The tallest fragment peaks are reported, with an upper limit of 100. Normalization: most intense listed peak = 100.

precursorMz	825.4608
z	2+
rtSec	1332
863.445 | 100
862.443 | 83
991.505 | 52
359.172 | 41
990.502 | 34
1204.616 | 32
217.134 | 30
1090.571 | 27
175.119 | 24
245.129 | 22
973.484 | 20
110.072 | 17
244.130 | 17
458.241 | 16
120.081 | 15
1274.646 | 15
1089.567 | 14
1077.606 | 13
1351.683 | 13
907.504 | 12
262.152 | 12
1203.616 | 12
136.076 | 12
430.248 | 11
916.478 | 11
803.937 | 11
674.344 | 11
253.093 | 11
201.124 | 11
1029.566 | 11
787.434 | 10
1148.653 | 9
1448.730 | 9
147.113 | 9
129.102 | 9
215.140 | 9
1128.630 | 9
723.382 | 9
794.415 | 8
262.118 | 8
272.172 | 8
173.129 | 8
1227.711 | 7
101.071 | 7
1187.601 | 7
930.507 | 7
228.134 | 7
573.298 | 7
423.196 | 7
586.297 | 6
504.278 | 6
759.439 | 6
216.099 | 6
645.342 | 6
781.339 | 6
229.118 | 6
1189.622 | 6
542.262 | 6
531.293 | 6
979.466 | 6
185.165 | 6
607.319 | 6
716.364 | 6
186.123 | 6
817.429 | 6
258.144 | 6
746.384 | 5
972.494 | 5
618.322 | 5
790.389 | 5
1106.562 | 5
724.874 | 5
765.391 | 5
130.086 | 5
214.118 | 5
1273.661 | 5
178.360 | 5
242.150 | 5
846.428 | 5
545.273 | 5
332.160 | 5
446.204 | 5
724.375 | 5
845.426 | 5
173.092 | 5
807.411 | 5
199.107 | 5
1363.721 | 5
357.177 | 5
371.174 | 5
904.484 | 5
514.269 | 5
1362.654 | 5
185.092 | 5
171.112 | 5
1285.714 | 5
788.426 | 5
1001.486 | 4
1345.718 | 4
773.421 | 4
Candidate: HDGIALILATGGPGMVK
Posterior probability: 90%
Modifications: none | Formula: C73H124N20O21S | Monoisotopic mass: 1648.8971 Da | Precursor error: +6.0 ppm | Protein: Aldehyde-alcohol dehydrogenase (VC_2033, Q9KQG5) | Location: 184-200 | Species: Vibrio cholerae | Residues the ladder does not order: H1-D2, G3-I4, A5-L6, P13-V16
Annotation: 110.072 [immonium H], 129.102 [y1-H2O], 130.086 [y1-NH3], 147.113 [y1], 253.093 [b2], 423.196 [b4], 514.269 [y5-NH3], 531.293 [y5], 607.319 [b6], 645.342 [y7], 746.384 [y8], 817.429 [y9], 930.507 [y10], 1227.711 [y13]
Likely co-fragmented peptide: ISPFNVQPFNTVER [z=2] - 175.119 [y1], 201.124 [b2], 504.278 [y4], 618.322 [y5], 765.391 [y6], 862.443 [y7], 990.502 [y8], 1089.567 [y9], 1203.616 [y10]

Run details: Source species: Vibrio cholerae O1 biovar El Tor str. N16961. Membrane fractions of Vibrio cholerae wild type, a glpG deletion mutant and an rssP insertion mutant were compared by label-free proteomics. The aim was to find proteins that need the rhomboid proteases GlpG or RssP for membrane localization. Recorded for this sample: strain: N16961; material: membrane fraction; fraction: gel band 10. enzyme=trypsin. The peptides were measured on Orbitrap Fusion Lumos.